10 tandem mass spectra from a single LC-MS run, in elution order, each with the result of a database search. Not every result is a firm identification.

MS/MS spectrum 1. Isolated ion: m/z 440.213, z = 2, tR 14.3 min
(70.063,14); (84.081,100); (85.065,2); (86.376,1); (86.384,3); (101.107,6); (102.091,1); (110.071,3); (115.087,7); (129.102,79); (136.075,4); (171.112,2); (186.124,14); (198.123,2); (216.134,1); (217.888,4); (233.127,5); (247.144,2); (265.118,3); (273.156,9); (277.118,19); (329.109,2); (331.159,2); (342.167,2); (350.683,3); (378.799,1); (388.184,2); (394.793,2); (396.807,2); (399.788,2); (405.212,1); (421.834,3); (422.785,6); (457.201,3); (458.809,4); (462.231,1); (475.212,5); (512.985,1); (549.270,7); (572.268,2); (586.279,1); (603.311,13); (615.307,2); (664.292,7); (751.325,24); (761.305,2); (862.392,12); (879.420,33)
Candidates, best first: unassigned

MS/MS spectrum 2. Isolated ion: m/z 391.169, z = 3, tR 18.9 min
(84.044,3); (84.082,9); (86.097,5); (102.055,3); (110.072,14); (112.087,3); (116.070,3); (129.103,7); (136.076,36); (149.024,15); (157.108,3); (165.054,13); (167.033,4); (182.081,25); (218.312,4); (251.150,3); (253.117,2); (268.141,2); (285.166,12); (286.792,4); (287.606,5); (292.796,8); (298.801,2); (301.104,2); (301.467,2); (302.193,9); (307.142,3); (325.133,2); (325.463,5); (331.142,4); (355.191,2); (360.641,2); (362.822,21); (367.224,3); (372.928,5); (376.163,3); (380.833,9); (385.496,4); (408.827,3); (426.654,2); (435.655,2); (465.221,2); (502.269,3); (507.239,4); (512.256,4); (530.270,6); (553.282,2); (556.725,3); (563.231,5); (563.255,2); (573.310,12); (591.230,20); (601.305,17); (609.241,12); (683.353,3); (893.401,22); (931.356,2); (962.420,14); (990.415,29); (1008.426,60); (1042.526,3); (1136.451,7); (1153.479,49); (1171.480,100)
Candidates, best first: no peptide assigned

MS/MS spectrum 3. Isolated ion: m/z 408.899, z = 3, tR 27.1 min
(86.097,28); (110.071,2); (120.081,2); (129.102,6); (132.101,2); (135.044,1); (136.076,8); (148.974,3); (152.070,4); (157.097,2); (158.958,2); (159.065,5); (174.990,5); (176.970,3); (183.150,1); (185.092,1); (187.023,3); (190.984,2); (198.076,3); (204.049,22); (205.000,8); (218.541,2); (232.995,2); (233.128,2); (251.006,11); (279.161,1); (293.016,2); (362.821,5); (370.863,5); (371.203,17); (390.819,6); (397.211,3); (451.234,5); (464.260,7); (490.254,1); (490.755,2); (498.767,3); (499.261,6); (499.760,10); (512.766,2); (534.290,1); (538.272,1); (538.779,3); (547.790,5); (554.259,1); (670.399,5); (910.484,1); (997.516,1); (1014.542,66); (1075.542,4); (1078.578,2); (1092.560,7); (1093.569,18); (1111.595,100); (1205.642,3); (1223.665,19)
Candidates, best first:
#1 LPSSTGRRHTL | 90%
Peak annotations: L/I immonium = 86.097 | H immonium = 110.071 | y1 = 132.101 | int(PS-CO) = 157.097 | a2 = 183.150 | int(PS) = 185.092 | y10^3+ = 371.203 | y8^2+ = 464.260 | y9-H2O^2+ = 498.767 | y9-NH3^2+ = 499.261 | b10-NH3^2+ = 538.779 | y10-NH3^2+ = 547.790 | y8-NH3 = 910.484 | y9-NH3 = 997.516 | y9 = 1014.542 | y10 = 1111.595

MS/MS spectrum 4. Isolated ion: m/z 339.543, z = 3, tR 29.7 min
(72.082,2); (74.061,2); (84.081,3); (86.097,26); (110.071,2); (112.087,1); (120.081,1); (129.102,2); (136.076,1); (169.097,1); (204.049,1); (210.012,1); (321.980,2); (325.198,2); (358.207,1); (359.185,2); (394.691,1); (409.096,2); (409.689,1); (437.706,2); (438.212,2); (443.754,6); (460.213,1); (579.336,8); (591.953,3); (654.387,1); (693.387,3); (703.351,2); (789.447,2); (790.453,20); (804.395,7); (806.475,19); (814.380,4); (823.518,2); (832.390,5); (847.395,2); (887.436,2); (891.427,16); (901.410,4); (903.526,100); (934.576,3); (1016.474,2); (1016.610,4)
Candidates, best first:
#1 LPARPHRGL | 85%
Peak annotations: L/I immonium = 86.097 | H immonium = 110.071 | R-NH3 immonium = 112.087 | int(PA) = 169.097 | int(PAR) = 325.198 | y8-NH3^2+ = 443.754 | y5 = 579.336 | b6-H2O = 654.387 | y7-NH3 = 789.447 | y7 = 806.475 | y8 = 903.526 | precursor = 1016.610

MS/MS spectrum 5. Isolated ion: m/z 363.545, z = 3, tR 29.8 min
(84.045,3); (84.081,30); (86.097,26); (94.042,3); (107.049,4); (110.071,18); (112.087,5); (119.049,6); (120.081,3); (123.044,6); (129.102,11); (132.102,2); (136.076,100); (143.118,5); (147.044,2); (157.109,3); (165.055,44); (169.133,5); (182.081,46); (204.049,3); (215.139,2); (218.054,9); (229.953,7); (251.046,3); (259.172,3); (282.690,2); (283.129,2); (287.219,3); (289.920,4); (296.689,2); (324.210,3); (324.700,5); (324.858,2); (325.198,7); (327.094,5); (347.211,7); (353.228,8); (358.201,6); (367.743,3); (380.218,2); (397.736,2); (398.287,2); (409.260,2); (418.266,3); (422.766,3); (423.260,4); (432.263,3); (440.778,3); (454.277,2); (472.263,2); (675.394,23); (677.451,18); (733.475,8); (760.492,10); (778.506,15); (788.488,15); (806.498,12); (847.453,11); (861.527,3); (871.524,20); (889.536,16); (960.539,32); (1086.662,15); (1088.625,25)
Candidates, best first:
#1 RLKHGLTTY | 95%
Peak annotations: K-NH3 immonium = 84.081 | L/I immonium = 86.097 | H immonium = 110.071 | R-NH3 immonium = 112.087 | Y immonium = 136.076 | y1 = 182.081 | b4-H2O^2+ = 259.172 | y2 = 283.129 | b5^2+ = 296.689 | b6^2+ = 353.228 | b3 = 398.287 | b8^2+ = 454.277 | a7 = 778.506 | b7-H2O = 788.488 | b7 = 806.498 | b8-H2O = 889.536 | precursor = 1088.625

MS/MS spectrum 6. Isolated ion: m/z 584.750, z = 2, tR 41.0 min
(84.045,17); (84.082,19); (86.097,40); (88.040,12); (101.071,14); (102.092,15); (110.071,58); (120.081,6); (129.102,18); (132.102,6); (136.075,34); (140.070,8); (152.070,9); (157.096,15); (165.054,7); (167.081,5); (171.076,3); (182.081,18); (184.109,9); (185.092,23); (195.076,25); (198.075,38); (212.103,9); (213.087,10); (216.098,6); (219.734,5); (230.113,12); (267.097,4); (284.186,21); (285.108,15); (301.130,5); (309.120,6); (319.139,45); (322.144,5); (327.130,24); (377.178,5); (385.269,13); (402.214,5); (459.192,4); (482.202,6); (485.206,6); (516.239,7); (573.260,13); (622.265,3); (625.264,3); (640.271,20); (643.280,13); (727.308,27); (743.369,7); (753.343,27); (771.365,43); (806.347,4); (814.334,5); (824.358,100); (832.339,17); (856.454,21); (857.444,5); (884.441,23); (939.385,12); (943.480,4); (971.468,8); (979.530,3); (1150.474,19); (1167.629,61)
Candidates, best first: not identified

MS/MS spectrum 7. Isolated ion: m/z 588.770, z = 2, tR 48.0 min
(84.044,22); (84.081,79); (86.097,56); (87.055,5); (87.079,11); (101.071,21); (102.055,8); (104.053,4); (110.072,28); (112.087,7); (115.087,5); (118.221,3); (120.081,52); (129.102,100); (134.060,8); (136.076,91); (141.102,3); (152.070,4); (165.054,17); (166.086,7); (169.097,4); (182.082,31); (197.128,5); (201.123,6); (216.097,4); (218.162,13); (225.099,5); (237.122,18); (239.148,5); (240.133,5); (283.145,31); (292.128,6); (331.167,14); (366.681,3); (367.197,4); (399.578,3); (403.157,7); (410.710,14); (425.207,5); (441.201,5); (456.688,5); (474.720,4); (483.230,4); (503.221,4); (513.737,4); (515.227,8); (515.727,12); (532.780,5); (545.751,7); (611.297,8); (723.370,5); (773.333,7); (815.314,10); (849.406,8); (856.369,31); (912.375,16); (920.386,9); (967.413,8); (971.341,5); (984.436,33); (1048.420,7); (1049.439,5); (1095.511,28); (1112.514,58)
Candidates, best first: unassigned

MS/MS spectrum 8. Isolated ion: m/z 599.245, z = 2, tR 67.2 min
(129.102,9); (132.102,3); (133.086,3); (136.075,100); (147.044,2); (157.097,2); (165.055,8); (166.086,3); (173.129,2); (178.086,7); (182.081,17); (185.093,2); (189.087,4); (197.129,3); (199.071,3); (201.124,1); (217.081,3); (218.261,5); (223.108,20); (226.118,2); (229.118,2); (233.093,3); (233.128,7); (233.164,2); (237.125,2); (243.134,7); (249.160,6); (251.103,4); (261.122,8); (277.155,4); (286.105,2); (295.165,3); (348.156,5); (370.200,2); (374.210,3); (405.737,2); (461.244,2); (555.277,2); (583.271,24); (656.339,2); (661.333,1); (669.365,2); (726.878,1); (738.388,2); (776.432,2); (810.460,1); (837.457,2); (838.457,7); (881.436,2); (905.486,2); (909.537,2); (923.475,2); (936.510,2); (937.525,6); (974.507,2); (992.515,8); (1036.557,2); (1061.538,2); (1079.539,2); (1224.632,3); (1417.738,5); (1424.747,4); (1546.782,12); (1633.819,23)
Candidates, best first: no peptide assigned

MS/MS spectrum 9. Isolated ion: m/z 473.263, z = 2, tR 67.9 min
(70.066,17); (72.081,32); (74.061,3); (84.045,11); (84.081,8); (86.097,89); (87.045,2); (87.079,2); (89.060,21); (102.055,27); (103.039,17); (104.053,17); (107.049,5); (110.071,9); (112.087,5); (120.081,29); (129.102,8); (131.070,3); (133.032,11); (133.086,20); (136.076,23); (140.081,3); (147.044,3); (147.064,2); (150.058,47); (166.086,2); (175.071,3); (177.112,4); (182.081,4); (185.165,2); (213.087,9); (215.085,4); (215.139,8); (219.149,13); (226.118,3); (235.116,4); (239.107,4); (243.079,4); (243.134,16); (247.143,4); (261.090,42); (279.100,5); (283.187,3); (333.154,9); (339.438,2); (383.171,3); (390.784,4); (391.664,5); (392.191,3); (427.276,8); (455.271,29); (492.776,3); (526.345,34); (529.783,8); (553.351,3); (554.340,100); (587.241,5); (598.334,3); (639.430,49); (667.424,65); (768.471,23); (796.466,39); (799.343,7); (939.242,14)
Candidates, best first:
#1 RAAGVVLEM | 70%
#2 ARAGVVLEM | 15%
The evidence is split between these peptides.
Peak annotations (top candidate): V immonium = 72.081 | E-H2O immonium = 84.045 | L/I immonium = 86.097 | E immonium = 102.055 | M immonium = 104.053 | R-NH3 immonium = 112.087 | y1 = 150.058 | int(LE-CO) = 215.139 | int(LE) = 243.134 | y2-H2O = 261.090 | y2 = 279.100 | a5 = 427.276 | b5 = 455.271 | a6 = 526.345 | b6 = 554.340 | a7 = 639.430 | b7 = 667.424 | a8 = 768.471 | b8 = 796.466

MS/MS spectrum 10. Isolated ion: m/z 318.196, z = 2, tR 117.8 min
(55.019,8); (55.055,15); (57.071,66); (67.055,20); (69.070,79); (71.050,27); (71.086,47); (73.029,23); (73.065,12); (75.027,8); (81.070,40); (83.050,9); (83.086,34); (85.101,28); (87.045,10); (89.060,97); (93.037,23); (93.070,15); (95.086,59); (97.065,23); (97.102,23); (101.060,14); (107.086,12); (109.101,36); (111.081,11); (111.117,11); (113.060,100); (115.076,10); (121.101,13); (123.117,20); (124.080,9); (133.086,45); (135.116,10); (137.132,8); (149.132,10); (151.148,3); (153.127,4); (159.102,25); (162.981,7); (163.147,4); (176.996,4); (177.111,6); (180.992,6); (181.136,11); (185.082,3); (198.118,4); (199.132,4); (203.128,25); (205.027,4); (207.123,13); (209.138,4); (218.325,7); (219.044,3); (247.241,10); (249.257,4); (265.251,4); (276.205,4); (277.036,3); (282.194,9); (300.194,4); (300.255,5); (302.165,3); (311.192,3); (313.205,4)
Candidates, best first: unknown

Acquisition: organism=Homo sapiens. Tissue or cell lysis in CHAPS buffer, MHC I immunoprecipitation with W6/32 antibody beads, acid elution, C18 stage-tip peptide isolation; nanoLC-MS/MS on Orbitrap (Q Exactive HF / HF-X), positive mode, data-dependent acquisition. The analysis was done without digesting the sample with a protease.